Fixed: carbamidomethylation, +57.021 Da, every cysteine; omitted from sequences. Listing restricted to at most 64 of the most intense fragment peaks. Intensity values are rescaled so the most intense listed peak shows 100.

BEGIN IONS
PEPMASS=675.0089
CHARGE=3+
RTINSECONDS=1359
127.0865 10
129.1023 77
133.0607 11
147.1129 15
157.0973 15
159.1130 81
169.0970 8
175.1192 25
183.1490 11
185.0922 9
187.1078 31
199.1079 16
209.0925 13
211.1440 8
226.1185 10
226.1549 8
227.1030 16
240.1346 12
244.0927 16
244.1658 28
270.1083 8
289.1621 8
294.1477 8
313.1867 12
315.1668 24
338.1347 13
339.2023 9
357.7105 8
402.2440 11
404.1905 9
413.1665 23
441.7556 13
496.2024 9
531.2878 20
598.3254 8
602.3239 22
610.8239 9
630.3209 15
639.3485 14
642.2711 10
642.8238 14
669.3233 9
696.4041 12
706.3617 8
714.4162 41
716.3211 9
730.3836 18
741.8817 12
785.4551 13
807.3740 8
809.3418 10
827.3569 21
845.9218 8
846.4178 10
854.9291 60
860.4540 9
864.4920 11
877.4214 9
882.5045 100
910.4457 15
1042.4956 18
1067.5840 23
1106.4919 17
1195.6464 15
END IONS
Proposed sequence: SVQPEADTQGQPAPSKGTPK
Est. probability: 99%
Mods: none; Calculated mass: 2022.0018 Da; Precursor error: +1.5 ppm; Observed mass: 2022.005 Da
Peak identities:
y1-H2O	129.1023
y1	147.1129
PS-CO internal	157.0973
a2	159.1130
b2-H2O	169.0970
PS internal	185.0922
b2	187.1078
TP internal	199.1079
PE-H2O internal	209.0925
QP internal	226.1185
y2-H2O	226.1549
PE internal	227.1030
y2	244.1658
PSK internal	313.1867
b3	315.1668
y7²⁺	357.7105
PEAD internal	413.1665
y9²⁺	441.7556
y12²⁺	598.3254
PEADTQ internal	642.2711
y7-H2O	696.4041
y14²⁺	706.3617
y7	714.4162
y15²⁺	741.8817
y8	785.4551
y17-H2O²⁺	845.9218
y17-NH3²⁺	846.4178
y17²⁺	854.9291
y9-H2O	864.4920
y9	882.5045
y18-NH3²⁺	910.4457
y11	1067.5840
y12	1195.6464

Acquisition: Taxonomy: Homo sapiens. The sample: clinical group: histologically normal; time: adult; material: frontal cortex; extract: basic reversed-phase peptide fractionation; method: basic reversed-phase fractionation, LTQ Orbitrap Elite; fraction: 03. These are HCD spectra.